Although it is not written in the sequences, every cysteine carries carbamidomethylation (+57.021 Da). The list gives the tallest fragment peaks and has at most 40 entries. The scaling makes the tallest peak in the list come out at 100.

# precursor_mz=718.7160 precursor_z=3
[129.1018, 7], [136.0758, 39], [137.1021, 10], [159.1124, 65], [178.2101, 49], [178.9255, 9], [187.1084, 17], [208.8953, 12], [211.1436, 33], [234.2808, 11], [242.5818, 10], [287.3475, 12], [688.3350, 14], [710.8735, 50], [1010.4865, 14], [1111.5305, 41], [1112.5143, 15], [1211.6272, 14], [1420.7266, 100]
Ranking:
  SVYGLTLPLVTTEEGDKFGK (weak, 60%)
Measured neutral mass: 2153.126 Da
Peak identities: 129.10: y1-18, 136.08: immonium Y, 159.11: a2, 187.11: b2, 211.14: LP internal, 710.87: y13(2+), 1010.49: y9, 1111.53: y10, 1420.73: y13

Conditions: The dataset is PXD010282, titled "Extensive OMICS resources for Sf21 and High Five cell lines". The study covers Spodoptera frugiperda and Trichoplusia ni. The sample: strain: High Five; material: cells; extract: tryptic peptides, high pH reversed-phase prefractionated; method: MaxQuant Andromeda peak list, HCD FTMS. The protease here was trypsin. Peaks come from MaxQuant's processed lists, in which most multiply charged fragments are given as 1+.